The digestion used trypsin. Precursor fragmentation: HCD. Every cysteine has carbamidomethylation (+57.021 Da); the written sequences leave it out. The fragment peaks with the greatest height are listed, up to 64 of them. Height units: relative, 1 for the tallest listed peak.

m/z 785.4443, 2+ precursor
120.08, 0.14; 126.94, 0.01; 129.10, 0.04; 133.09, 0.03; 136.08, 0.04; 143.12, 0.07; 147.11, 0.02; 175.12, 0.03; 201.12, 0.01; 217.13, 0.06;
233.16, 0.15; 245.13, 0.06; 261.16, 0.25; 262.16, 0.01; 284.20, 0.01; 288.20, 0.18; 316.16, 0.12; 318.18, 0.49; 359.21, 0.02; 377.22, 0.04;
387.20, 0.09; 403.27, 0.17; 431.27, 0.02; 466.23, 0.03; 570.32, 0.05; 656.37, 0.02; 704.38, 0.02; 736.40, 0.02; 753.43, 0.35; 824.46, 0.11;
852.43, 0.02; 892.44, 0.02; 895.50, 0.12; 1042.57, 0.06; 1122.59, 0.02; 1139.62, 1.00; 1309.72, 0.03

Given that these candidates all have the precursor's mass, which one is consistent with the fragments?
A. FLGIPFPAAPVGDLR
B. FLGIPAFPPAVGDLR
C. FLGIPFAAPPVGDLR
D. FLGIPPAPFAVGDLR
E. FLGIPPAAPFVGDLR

Answer: C
Matched ions (b and y): 11 for A, 10 for B, 14 for C, 9 for D and 9 for E.

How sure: secure, 99%
Interpreted peaks:
- 1139.62: y11+
- 318.18: b3+
- 753.43: y7+
- 261.16: b2+
- 288.20: y2+
- 403.27: a4+
- 233.16: a2+
- 120.08: imm. F
- 895.50: y9+
- 316.16: int(PFA)
- 824.46: y8+
- 387.20: int(PFAA)
- 217.13: int(PF-CO)
- 245.13: int(PF)
- 1042.57: y10+
- 570.32: y11++
- 377.22: y7++
- 1309.72: y13+
- 175.12: y1+
- 466.23: int(PPVGD)
- 736.40: y7-NH3+
- 1122.59: y11-NH3+
- 656.37: y6+
- 431.27: b4+
- 284.20: int(LGI)